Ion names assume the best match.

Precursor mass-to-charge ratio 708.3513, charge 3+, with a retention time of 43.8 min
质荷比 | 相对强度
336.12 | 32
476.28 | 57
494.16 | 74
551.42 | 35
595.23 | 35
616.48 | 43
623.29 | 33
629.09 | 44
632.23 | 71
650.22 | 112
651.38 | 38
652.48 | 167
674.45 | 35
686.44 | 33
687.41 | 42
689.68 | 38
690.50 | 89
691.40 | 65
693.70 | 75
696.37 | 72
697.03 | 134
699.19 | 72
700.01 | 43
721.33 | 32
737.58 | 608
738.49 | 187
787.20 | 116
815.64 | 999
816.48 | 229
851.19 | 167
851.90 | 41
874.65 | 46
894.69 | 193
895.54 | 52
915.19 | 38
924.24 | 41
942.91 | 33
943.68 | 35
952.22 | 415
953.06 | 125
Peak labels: 595.23 is y10^2+, 652.48 is y11^2+ +N, 737.58 is y13^2+ +AV, 787.20 is y14^2+ +V, 815.64 is y15^2+ +G, 851.19 is y16^2+ +A, 894.69 is y17^2+ +S, 952.22 is y18^2+ +D, 336.12 is b3 +GYD, 494.16 is b5 +SA, 650.22 is b7 +GV, 721.33 is b8 +A, 632.23 is b7-H2O, 651.38 is b7 iso1
Top candidate: GYDSAGVAVNSSNEKELNIR
Probability: 0.90
Calculated monoisotopic mass: 2122.0291 Da
Cleavages seen: 9 of 19
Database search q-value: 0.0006
From protein: Glutamine--fructose-6-phosphate aminotransferase [isomerizing] (glmS, Q18CK9)
Position in protein: 28-47
Organism: Clostridioides difficile
Observed mass: 2122.032 Da
Stretches of unproven order: G1-Y2, S11-R20

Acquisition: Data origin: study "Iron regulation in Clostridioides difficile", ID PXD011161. The sample originates from Clostridioides difficile 050-P50-2011. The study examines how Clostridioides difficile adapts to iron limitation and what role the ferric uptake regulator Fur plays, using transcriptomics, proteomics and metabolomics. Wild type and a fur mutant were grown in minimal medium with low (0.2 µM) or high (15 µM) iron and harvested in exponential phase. Conditions of this sample: material: cells (cytoplasmic proteome); genotype: wild type; treatment: low iron; dose: 0.2 µM iron; time: exponential growth phase; medium: Clostridium difficile minimal medium (CDMM). Digest: trypsin. Data were collected with CID fragmentation on LTQ Orbitrap Elite. Expect fragment mass errors of up to 0.5 m/z.